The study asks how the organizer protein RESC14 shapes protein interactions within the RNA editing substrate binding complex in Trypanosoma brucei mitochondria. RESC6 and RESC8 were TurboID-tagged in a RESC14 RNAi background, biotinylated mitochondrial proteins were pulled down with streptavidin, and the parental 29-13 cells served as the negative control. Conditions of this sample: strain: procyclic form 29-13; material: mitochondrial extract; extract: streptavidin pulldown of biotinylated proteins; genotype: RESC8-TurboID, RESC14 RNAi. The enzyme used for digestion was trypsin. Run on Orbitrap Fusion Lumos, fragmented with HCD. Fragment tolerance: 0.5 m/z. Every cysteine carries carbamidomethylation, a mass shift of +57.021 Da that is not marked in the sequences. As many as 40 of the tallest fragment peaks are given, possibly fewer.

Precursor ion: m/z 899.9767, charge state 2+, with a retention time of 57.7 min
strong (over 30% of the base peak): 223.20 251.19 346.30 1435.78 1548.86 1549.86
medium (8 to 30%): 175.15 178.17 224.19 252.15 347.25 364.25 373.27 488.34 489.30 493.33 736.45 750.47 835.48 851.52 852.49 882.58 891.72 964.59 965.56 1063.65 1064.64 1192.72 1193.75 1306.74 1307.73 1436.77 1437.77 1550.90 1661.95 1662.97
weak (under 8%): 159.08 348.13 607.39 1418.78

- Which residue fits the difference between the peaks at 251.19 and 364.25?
  The residue mass of leucine or isoleucine (L/I) is 113.08, which matches the gap of 113.06.

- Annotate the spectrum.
  175.15 y1, 373.27 y3, 488.34 y4, 750.47 y6, 851.52 y7, 964.59 y8, 1063.65 y9, 1192.72 y10, 1306.74 y11, 1435.78 y12, 1548.86 y13, 1661.95 y14, 251.19 b2, 364.25 b3, 493.33 b4, 607.39 b5, 736.45 b6, 835.48 b7, 1418.78 y12-NH3, 346.30 b3-H2O, 223.20 a2, 489.30 y4 iso1, 852.49 y7 iso1, 965.56 y8 iso1, 1064.64 y9 iso1, 1193.75 y10 iso1, 1307.73 y11 iso1, 1436.77 y12 iso1, 1549.86 y13 iso1, 1662.97 y14 iso1

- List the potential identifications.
  HLLENEVLTFDDVVR
P(correct): 99%

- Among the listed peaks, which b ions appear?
  b2, b3, b4, b5, b6 and b7.

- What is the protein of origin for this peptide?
  ATP-dependent zinc metallopeptidase, putative (Tb04.1D20.320, Q57Y25), residues 847 to 861.

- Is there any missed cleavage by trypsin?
  Missed sites: 0.

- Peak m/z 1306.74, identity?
  Peak at m/z 1306.74, assigned y11: the last 11 residues (NEVLTFDDVVR), charge 1+.